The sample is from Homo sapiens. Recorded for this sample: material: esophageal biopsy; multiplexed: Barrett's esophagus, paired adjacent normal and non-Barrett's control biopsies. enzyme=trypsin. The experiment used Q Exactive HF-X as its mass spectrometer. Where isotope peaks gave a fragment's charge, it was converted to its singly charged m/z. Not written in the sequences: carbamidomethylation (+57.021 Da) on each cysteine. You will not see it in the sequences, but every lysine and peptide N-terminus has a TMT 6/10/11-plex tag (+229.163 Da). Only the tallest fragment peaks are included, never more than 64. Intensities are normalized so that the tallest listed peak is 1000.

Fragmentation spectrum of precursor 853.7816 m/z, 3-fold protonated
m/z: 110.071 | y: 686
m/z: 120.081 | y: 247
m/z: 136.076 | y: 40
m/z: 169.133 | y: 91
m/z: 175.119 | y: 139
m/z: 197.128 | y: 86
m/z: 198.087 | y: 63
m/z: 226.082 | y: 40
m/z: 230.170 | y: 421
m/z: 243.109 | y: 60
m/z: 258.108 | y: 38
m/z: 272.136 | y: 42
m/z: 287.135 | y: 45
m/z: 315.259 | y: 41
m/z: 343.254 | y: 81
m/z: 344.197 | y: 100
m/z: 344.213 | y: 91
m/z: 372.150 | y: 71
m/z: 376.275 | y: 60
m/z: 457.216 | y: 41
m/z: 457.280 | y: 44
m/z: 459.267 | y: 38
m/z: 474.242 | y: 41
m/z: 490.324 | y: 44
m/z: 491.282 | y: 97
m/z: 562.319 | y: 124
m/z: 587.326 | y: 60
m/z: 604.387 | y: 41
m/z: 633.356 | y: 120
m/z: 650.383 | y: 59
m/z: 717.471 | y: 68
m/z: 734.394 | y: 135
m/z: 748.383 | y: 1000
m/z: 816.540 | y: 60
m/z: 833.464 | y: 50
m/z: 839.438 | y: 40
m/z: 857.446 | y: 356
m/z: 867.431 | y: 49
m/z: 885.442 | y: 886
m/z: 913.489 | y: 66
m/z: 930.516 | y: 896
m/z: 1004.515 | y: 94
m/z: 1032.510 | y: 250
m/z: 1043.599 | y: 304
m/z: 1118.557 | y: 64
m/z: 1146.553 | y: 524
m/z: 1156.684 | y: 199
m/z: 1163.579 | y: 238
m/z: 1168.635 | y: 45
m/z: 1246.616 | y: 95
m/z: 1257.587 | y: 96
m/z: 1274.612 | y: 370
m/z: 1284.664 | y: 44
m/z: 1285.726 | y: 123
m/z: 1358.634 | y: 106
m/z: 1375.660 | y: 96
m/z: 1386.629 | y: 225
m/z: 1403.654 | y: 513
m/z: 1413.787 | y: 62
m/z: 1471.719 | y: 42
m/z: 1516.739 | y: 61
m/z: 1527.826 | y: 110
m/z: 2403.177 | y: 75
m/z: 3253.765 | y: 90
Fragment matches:
748.383 → b5
930.516 → y8
885.442 → b6
110.071 → Imm-H
1146.553 → b8
1403.654 → b10
230.170 → tag ion
1274.612 → b9
857.446 → a6
1043.599 → y9
1032.510 → b7
120.081 → Imm-F
1386.629 → b10-NH3
1156.684 → y10
175.119 → y1
734.394 → y6
562.319 → b3
1285.726 → y11
633.356 → b4
1527.826 → y13
344.197 → internal PVF
491.282 → b2
1257.587 → b9-NH3
1375.660 → a10
1246.616 → a9
1004.515 → a7
344.213 → b1
169.133 → internal PV-CO
197.128 → internal PV
372.150 → internal NQE
1118.557 → a8
1413.787 → y12
1516.739 → b11
243.109 → internal NQ
587.326 → y5
833.464 → y7
867.431 → b6-H2O
457.280 → internal LPVF
272.136 → y2-NH3
457.216 → y4-NH3
474.242 → y4
258.108 → internal QE
Leading candidate: NFAADHFNQEILPVFLNANR
How sure: almost certain, 99%
PTMs: only the fixed ones
Formula: C114[13C]4H176N31[15N]O32
Share of listed intensity explained: 87%
Bond coverage: 17 of 19
Protein: Aspartate--tRNA ligase, mitochondrial (DARS2, Q6PI48)
Residues: 389-408
Taxon: Homo sapiens